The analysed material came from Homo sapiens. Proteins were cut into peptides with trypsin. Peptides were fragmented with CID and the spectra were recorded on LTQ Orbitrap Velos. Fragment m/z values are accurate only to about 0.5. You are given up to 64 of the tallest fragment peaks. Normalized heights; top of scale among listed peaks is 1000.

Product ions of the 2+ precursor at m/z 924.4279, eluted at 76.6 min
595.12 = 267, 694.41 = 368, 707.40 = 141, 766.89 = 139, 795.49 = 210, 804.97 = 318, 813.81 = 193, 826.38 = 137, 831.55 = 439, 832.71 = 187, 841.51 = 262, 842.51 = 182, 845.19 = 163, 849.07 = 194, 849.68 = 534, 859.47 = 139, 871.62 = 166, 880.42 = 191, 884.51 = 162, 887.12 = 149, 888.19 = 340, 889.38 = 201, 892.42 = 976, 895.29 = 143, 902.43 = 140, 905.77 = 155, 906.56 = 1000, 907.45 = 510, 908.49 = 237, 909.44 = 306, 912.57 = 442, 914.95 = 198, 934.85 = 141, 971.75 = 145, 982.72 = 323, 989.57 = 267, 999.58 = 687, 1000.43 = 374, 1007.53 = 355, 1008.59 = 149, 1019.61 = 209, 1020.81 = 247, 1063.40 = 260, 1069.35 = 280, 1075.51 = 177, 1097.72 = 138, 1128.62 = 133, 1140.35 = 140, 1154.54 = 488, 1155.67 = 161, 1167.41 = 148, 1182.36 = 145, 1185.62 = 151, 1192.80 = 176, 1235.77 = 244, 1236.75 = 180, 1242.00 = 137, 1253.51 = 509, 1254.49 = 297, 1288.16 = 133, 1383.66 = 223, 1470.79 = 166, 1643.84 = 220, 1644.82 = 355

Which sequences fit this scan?
IYTSPTWSAFVTDSSW 0.99

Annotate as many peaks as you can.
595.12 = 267 y5+, 694.41 = 368 y6+, 707.40 = 141 unassigned, 766.89 = 139 unassigned, 795.49 = 210 unassigned, 804.97 = 318 unassigned, 813.81 = 193 unassigned, 826.38 = 137 unassigned, 831.55 = 439 b7-H2O+, 832.71 = 187 b7-H2O+ isotope, 841.51 = 262 y7+, 842.51 = 182 y7+ isotope, 845.19 = 163 unassigned, 849.07 = 194 unassigned, 849.68 = 534 b7+, 859.47 = 139 unassigned, 871.62 = 166 unassigned, 880.42 = 191 unassigned, 884.51 = 162 unassigned, 887.12 = 149 unassigned, 888.19 = 340 unassigned, 889.38 = 201 unassigned, 892.42 = 976 unassigned, 895.29 = 143 unassigned, 902.43 = 140 unassigned, 905.77 = 155 unassigned, 906.56 = 1000 unassigned, 907.45 = 510 unassigned, 908.49 = 237 unassigned, 909.44 = 306 unassigned, 912.57 = 442 y8+, 914.95 = 198 unassigned, 934.85 = 141 unassigned, 971.75 = 145 unassigned, 982.72 = 323 unassigned, 989.57 = 267 b9-H2O+, 999.58 = 687 y9+, 1000.43 = 374 y9+ isotope, 1007.53 = 355 b9+, 1008.59 = 149 b9+ isotope, 1019.61 = 209 unassigned, 1020.81 = 247 unassigned, 1063.40 = 260 unassigned, 1069.35 = 280 unassigned, 1075.51 = 177 unassigned, 1097.72 = 138 unassigned, 1128.62 = 133 unassigned, 1140.35 = 140 unassigned, 1154.54 = 488 b10+, 1155.67 = 161 b10+ isotope, 1167.41 = 148 unassigned, 1182.36 = 145 unassigned, 1185.62 = 151 y10+, 1192.80 = 176 unassigned, 1235.77 = 244 b11-H2O+, 1236.75 = 180 b11-H2O+ isotope, 1242.00 = 137 unassigned, 1253.51 = 509 b11+, 1254.49 = 297 b11+ isotope, 1288.16 = 133 unassigned, 1383.66 = 223 y12+, 1470.79 = 166 y13+, 1643.84 = 220 b15+, 1644.82 = 355 unassigned